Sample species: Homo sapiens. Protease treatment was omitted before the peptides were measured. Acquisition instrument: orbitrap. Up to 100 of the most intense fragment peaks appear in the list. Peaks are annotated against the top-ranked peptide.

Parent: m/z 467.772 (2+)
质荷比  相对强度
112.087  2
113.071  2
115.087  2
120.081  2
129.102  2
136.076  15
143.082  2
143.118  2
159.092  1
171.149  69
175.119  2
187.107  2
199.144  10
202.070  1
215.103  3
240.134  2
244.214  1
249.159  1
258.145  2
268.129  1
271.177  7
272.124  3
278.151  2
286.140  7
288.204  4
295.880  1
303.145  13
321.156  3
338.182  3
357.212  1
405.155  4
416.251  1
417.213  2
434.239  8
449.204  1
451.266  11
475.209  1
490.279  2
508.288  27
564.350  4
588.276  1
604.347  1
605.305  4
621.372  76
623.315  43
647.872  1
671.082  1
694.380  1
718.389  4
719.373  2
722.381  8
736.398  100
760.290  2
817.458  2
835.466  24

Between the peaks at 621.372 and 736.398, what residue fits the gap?
The gap equals 115.026 and corresponds to aspartate (D), which has a residue mass of 115.027.

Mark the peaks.
y2 = 288.204, y3 = 451.266, y4 = 564.350, y5 = 621.372, y6 = 736.398, y7 = 835.466, b2 = 199.144, y2-NH3 = 271.177, y3-NH3 = 434.239, y5-NH3 = 604.347, y6-H2O = 718.389, y6-NH3 = 719.373, y7-H2O = 817.458, a2 = 171.149, int VD-CO = 187.107, int VD = 215.103, int VDG = 272.124, int DGI = 286.140, int DGIY = 449.204, int GIYR = 490.279, imm R-NH3 = 112.087, imm Y = 136.076

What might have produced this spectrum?
VVDGIYRL
Conf.: 99%

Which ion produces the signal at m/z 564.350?
m/z 564.350 is y4: the last 4 residues (IYRL), charge 1+.